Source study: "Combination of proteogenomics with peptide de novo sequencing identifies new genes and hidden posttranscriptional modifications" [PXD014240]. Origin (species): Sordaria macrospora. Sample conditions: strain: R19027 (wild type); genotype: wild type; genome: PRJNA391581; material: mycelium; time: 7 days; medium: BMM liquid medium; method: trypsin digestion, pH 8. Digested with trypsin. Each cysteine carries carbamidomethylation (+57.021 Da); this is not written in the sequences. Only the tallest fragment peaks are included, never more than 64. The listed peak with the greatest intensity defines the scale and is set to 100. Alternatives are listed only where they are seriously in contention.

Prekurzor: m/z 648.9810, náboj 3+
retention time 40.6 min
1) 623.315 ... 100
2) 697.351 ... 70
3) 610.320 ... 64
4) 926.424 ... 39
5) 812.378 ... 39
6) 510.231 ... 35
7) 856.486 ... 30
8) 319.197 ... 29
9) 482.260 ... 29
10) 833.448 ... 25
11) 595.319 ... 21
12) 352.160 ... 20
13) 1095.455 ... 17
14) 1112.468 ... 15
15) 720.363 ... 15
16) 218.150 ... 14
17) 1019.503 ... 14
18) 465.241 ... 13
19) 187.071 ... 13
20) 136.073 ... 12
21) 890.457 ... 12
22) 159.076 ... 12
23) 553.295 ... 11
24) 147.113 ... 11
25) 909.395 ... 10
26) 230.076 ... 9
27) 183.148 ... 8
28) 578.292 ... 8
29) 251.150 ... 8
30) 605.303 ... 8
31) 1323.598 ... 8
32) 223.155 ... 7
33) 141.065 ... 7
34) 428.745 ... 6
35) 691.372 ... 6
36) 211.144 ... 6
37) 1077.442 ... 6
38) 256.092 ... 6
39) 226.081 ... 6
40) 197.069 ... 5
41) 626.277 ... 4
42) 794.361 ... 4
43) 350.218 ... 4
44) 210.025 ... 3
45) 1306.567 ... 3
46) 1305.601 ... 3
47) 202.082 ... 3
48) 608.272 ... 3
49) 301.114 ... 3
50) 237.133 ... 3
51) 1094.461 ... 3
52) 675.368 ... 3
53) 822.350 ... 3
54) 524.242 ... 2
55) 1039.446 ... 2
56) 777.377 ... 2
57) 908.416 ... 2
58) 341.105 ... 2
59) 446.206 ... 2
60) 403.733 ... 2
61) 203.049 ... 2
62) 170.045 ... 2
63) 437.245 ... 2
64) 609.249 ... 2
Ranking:
1. GTDVHIPLGENDSGAYTAK: 99%
Chemical formula: C83H129N23O31; Error: -0.7 ppm; Explained intensity: 83%; Protein match: Branched-chain-amino-acid aminotransferase (SMACR_05595, A0A8S8ZEV9); Position in protein: 369-387; Taxon: Sordaria macrospora; Precursor neutral mass: 1943.921 Da; Order taken from the database: G1-T2, D3-H5, G9-E10
Fragment matches: 147.113: y1, 218.150: y2, 319.197: y3, 482.260: y4, 553.295: y5, 610.320: y6, 697.351: y7, 812.378: y8, 926.424: y9, 159.076: b2, 510.231: b5, 623.315: b6, 720.363: b7, 833.448: b8, 1019.503: b10, 794.361: y8-H2O, 908.416: y9-H2O, 909.395: y9-NH3, 1094.461: y11-H2O, 1095.455: y11-NH3, 1305.601: y13-NH3, 141.065: b2-H2O, 256.092: b3-H2O, 605.303: b6-H2O, 595.319: a6, 183.148: internal-IP-CO, 187.071: internal-GE, 202.082: internal-ND-CO, 211.144: internal-IP, 223.155: internal-HI-CO, 230.076: internal-ND, 237.133: internal-VH, 251.150: internal-HI, 301.114: internal-GEN, 350.218: internal-VHI, 352.160: internal-DVH, 465.241: internal-DVHI, 626.277: internal-PLGEND, 136.073: Y immonium